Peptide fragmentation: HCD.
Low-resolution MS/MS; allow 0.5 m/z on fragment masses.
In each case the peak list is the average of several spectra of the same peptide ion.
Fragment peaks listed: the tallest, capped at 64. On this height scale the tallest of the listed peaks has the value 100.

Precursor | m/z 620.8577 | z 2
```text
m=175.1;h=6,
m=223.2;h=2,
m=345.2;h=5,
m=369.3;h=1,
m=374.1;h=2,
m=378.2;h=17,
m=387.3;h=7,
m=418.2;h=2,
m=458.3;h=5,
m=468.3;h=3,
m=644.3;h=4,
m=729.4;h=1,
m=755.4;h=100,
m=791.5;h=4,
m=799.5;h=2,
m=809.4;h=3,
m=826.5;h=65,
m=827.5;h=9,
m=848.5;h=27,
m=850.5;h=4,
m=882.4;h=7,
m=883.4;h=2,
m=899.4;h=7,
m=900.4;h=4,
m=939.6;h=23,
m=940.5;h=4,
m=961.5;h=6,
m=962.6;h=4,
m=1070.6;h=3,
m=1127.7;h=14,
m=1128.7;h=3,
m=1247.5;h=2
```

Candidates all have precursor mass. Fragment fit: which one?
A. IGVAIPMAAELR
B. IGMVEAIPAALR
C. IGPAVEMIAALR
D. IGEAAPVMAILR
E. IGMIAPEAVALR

Answer: E

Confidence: 99%
Ions assigned:
175.1	y1
378.2	y7^2+
387.3	a4
468.3	b5-H2O
755.4	y7
809.4	y8-NH3
826.5	y8
827.5	y8 iso1
882.4	b9
883.4	b9 iso1
939.6	y9
940.5	y9 iso1
1070.6	y10
1127.7	y11
1128.7	y11 iso1